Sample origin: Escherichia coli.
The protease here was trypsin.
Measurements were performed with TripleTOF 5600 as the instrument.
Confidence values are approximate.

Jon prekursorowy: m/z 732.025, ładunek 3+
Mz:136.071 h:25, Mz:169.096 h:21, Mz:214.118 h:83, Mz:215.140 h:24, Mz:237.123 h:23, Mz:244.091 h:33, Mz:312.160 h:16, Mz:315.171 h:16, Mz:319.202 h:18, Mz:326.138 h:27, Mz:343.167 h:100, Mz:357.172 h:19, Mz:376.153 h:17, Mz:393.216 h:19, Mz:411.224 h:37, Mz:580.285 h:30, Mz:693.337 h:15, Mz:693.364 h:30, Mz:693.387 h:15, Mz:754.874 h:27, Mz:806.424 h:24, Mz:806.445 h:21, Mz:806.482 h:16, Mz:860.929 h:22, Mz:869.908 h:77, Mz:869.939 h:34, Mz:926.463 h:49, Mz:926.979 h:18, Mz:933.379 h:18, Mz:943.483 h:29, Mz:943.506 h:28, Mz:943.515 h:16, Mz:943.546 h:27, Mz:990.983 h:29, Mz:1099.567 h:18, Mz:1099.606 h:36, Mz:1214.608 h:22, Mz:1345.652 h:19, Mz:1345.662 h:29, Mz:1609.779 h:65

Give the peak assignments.
m/z 319.202: y3
m/z 580.285: y5
m/z 693.364: y6
m/z 806.445: y7
m/z 943.506: y8
m/z 1099.606: y10
m/z 1214.608: y11
m/z 1345.662: y12
m/z 754.874: y13^2
m/z 1609.779: y14
m/z 869.908: y15^2
m/z 926.463: y16^2
m/z 990.983: y17^2
m/z 214.118: b2
m/z 343.167: b3
m/z 326.138: b3-NH3
m/z 315.171: a3

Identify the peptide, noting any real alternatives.
VNEIETYMDGVHLIC[Carbamidomethyl]TTAK
Match probability: 99%
Alternative assignments: none

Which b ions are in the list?
b2 and b3.